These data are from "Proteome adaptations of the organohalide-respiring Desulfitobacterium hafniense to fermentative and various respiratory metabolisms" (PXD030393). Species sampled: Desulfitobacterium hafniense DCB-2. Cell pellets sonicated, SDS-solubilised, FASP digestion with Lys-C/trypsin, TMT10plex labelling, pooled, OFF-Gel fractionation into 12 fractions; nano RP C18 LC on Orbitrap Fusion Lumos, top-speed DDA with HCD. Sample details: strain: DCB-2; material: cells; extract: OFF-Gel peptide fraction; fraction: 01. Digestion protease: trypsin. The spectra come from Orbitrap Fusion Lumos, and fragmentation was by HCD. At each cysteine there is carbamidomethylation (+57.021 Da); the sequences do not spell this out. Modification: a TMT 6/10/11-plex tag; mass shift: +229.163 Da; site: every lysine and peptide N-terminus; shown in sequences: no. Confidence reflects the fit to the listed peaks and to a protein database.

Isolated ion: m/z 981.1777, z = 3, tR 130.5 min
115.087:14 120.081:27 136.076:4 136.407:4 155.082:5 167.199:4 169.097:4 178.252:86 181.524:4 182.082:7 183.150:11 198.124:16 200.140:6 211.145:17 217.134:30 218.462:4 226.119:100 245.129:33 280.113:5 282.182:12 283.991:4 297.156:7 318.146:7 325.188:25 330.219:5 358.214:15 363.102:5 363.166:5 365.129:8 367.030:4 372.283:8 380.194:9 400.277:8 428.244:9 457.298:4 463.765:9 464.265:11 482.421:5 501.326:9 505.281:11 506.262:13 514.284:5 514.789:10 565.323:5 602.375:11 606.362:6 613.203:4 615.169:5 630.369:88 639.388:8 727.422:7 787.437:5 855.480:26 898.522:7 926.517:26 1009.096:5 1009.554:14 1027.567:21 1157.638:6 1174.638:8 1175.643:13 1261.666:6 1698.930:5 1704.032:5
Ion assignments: 182.082 is y_1, 506.262 is y_4, 787.437 is y_7, 400.277 is b_2, 501.326 is b_3, 630.369 is b_4, 727.422 is b_5, 855.480 is b_6, 926.517 is b_7, 1027.567 is b_8, 1174.638 is b_9, 1261.666 is b_10, 1009.554 is b_8-H2O, 372.283 is a_2, 602.375 is a_4, 898.522 is a_7, 226.119 is int(GAP), 282.182 is int(PLA), 297.156 is int(PQA), 325.188 is int(PQV), 358.214 is int(PFL), 365.129 is int(CFG), 606.362 is int(PLAPQV), 639.388 is int(PFLPLA), 120.081 is Imm-F, 136.076 is Imm-Y
Potential peptides:
- GITEPQATFSTCFGAPFLPLAPQVY, 99%
Modifications: only the fixed ones
Calculated mass: 2940.4935 Da
Precursor error: +6.1 ppm
Matched intensity: 55%
Bond coverage: 12 of 24
Measured neutral mass: 2940.511 Da
Cleavage: one end was not made by the enzyme
Residues whose order the peaks leave open: G1-I2, T11-L18, P19-A21, P22-V24